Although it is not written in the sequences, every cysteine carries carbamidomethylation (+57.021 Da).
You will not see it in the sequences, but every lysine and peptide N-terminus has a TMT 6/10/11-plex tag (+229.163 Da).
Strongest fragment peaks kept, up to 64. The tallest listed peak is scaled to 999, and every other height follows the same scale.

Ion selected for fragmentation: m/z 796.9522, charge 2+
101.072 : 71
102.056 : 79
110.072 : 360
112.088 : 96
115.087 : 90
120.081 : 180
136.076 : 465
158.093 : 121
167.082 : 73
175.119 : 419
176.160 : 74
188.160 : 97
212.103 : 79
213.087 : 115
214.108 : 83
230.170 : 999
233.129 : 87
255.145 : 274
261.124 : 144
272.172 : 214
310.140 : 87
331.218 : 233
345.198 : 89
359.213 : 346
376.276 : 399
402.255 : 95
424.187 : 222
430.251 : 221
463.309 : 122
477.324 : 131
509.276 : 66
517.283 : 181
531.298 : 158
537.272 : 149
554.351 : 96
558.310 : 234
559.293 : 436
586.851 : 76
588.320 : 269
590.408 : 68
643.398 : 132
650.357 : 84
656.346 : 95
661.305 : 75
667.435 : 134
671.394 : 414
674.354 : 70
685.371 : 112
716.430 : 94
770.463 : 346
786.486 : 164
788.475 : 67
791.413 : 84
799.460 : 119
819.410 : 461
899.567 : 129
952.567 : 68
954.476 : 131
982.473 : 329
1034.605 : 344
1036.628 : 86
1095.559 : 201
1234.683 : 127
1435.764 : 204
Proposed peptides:
#1 EAEPYYLLLPR, probability 99%
Modified residues: only the fixed ones; Elemental formula: C73[13C]4H118N15[15N]O20; Calculated mass: 1591.8813 Da; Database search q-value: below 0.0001; Source protein: Autophagy protein 5 (Atg5, Q99J83); Residues: 31-41; Protein's organism: Mus musculus; Order not shown by the fragments: none
Matched peaks:
* 102.056 = Imm-E
* 112.088 = Imm-R-NH3
* 136.076 = Imm-Y
* 158.093 = y1-NH3
* 175.119 = y1
* 230.170 = cleaved tag
* 255.145 = y2-NH3
* 272.172 = y2
* 331.218 = a1
* 359.213 = b1
* 402.255 = a2
* 424.187 = PYY internal
* 430.251 = b2
* 531.298 = a3
* 537.272 = PYYL internal
* 559.293 = b3
* 650.357 = PYYLL internal
* 656.346 = b4
* 791.413 = a5
* 819.410 = b5
* 954.476 = a6
* 982.473 = b6
* 1034.605 = y8
* 1095.559 = b7
* 1234.683 = y10

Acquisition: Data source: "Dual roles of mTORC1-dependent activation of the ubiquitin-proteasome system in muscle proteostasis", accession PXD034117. The sample originates from Mus musculus. Sample conditions: material: skeletal muscle. Proteins were subjected to digestion with trypsin. Acquisition instrument: Q Exactive HF.